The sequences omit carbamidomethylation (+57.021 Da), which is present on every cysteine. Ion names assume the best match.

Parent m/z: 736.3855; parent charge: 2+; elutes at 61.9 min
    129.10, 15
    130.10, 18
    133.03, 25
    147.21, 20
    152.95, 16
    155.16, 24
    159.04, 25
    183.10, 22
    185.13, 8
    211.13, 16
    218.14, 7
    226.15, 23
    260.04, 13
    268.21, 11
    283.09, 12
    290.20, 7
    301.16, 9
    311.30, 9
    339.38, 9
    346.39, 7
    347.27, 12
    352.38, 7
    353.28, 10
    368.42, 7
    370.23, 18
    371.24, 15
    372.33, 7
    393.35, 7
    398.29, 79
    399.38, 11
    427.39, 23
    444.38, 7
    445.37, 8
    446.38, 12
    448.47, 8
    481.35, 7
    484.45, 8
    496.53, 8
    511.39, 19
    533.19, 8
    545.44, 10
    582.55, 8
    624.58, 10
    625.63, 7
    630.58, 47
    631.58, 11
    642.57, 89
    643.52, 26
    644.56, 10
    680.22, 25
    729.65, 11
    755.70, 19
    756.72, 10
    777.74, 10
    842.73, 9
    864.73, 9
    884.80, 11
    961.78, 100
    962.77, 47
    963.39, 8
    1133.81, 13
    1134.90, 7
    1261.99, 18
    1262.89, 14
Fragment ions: 147.21: y1, 446.38: y3, 533.19: y4, 630.58: y5, 777.74: y6, 864.73: y7, 961.78: y8, 481.35: y8(2+), 1133.81: y10, 1261.99: y12, 680.22: y13(2+), 211.13: b2, 268.21: b3, 339.38: b4, 511.39: b6, 842.73: b9, 129.10: y1-H2O, 183.10: a2, 311.30: a4, 368.42: a5, 159.04: immonium W, 631.58: y5 iso1, 962.77: y8 iso1, 1134.90: y10 iso1, 1262.89: y12 iso1
Candidate: LPGAGDPSFPSWLK, 99%
Calculated mass: 1470.7507 Da; Error: +3.9 ppm; Backbone bonds with an ion: 11 of 13; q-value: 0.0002; Organism: Sus scrofa; Order not fixed by the main ion series: G5-D6, W12-L13

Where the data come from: Material from Sus scrofa domesticus was analysed. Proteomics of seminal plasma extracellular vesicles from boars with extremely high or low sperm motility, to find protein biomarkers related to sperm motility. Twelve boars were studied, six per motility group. The sample: strain: Yorkshire; material: seminal plasma extracellular vesicles; extract: ultracentrifugation-isolated vesicles, urea lysis, FASP trypsin digest. Digestion was done with trypsin. Instrument: Orbitrap Fusion, HCD. Low-resolution MS/MS; allow 0.5 m/z on fragment masses.